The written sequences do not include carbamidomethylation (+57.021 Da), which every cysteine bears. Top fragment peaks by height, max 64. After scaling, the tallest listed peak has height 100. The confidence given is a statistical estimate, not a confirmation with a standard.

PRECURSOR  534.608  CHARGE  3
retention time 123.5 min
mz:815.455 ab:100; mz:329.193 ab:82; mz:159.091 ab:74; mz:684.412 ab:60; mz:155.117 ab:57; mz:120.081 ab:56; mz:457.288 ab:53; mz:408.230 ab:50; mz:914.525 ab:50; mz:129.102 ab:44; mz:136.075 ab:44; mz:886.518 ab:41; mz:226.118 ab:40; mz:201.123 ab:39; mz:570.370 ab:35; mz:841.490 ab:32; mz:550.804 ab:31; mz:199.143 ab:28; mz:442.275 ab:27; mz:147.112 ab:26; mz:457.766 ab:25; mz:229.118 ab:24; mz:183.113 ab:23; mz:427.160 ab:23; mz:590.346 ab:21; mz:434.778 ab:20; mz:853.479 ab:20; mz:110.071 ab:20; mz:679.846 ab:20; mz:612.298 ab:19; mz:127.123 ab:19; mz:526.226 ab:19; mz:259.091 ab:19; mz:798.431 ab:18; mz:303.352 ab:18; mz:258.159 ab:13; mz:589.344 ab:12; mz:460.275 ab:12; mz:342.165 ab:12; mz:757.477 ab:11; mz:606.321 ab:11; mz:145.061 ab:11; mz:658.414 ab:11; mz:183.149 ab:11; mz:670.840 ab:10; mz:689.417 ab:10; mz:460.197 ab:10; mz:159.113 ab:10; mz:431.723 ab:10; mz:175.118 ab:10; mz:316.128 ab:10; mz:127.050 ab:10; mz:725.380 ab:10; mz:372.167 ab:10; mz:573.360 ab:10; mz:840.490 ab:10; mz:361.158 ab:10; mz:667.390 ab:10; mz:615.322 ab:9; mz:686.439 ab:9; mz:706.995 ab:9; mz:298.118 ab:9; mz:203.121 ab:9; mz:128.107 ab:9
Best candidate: GSVEEWVMNIKPGR
Probability correct: 99%
Molecular formula: C70H112N20O21S; Intensity explained: 52%; Bond coverage: 11 of 13; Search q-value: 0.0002; Stretches of unproven order: G1-S2, P12-G13
Ions assigned: 175.118 (y1), 329.193 (y3), 457.288 (y4), 570.370 (y5), 684.412 (y6), 815.455 (y7), 408.230 (y7 2+), 914.525 (y8), 457.766 (y8 2+), 550.804 (y9 2+), 615.322 (y10 2+), 679.846 (y11 2+), 145.061 (b2), 667.390 (y6-NH3), 798.431 (y7-NH3), 606.321 (y10-H2O 2+), 670.840 (y11-H2O 2+), 127.050 (b2-H2O), 226.118 (b3-H2O), 201.123 (internal VE-CO), 229.118 (internal VE), 259.091 (internal EE), 298.118 (internal EW-H2O), 316.128 (internal EW), 159.091 (imm(W))

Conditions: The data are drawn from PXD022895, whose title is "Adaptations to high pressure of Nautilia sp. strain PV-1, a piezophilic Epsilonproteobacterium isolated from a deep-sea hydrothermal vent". Source species: Nautilia sp. PV-1. The sample: strain: PV-1; material: cells; genome: NZ_CP026530. Digestion was done with trypsin. The mass spectrometer was Q Exactive HF.